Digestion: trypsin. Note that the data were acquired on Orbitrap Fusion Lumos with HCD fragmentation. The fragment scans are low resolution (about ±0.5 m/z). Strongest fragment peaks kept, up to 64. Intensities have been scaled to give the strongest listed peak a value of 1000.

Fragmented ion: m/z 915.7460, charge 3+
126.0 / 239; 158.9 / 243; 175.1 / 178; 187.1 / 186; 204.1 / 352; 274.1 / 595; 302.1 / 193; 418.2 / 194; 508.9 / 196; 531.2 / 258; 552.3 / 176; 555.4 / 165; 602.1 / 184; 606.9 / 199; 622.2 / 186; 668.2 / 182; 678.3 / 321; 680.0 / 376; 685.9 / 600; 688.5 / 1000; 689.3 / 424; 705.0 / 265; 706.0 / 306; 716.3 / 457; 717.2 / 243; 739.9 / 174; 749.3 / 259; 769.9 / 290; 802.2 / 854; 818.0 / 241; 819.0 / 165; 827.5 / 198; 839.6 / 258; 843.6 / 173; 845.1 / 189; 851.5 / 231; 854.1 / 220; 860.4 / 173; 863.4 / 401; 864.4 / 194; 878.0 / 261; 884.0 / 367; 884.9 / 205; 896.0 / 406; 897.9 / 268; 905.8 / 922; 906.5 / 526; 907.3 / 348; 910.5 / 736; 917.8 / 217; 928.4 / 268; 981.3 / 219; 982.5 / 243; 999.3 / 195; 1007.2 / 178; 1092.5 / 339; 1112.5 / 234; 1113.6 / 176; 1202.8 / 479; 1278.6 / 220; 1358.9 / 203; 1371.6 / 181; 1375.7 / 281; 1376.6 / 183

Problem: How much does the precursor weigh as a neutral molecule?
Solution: 2744.216 Da, i.e. (m/z − 1.00728) × 3.

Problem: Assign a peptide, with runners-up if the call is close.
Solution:
1. GEDSSEEKHLEEPGETQNAFLNER (confidence 99%)

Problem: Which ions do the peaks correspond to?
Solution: 175.1: y1, 418.2: y3, 531.2: y4, 678.3: y5, 749.3: y6, 863.4: y7, 1092.5: y9, 1278.6: y11, 1375.7: y12, 688.5: y12^2, 854.1: y22^3, 187.1: b2, 302.1: b3, 1112.5: b10, 685.9: b12^2, 827.5: b15^2, 878.0: b16^2, 716.3: b7-H2O, 981.3: b9-H2O, 158.9: a2, 274.1: a3, 999.3: b9 or b18^2, 717.2: b7-H2O isotope, 864.4: y7 isotope, 1113.6: b10 isotope, 1376.6: y12 isotope

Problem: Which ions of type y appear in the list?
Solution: y1, y3, y4, y5, y6, y7, y9, y11, y12 and y22.

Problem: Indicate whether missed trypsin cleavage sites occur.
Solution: 1, namely after K8.

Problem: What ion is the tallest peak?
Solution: The signal at m/z 688.5 is annotated y12^2: the last 12 residues (PGETQNAFLNER), charge 2+.

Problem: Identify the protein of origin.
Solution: Secretogranin-1 (CHGB, P05060), residues 179 to 202.